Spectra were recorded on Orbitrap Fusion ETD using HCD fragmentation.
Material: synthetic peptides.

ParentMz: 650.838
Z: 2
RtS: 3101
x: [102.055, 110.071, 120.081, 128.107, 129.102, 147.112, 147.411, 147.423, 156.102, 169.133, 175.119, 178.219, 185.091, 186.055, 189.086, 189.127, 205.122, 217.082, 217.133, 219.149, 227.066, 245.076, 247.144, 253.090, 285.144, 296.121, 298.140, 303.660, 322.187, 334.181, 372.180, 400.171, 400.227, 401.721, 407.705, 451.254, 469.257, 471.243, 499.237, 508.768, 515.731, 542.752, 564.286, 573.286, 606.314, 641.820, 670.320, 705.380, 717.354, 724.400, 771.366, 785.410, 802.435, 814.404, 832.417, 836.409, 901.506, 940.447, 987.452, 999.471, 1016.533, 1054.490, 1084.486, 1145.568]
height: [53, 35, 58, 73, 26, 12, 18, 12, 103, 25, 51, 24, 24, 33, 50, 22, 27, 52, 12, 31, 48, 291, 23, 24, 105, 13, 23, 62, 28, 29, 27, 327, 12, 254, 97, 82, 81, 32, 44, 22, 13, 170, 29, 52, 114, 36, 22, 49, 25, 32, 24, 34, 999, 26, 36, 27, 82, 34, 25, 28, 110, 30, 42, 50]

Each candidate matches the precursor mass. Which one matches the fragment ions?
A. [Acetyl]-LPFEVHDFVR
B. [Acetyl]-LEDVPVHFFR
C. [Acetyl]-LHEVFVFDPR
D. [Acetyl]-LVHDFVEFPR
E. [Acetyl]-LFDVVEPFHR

B, sequence [Acetyl]-LEDVPVHFFR. Matches among the b and y ions: 5 for A, 18 for B, 4 for C, 4 for D and 4 for E.

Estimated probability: 85%
Annotated peaks:
102.055  Imm-E
110.071  Imm-H
120.081  Imm-F
128.107  a1+
156.102  b1+
175.119  y1+
217.082  internal ED-CO
227.066  internal ED-H2O
245.076  internal ED
285.144  b2+
322.187  y2+
334.181  internal PVH
372.180  a3+
400.171  b3+
401.721  y6++
407.705  b7-H2O++
451.254  y7++
469.257  y3+
471.243  a4+
499.237  b4+
508.768  y8++
564.286  y9-H2O++
573.286  y9++
606.314  y4+
705.380  y5+
785.410  y6-NH3+
802.435  y6+
814.404  b7-H2O+
832.417  b7+
901.506  y7+
1016.533  y8+
1145.568  y9+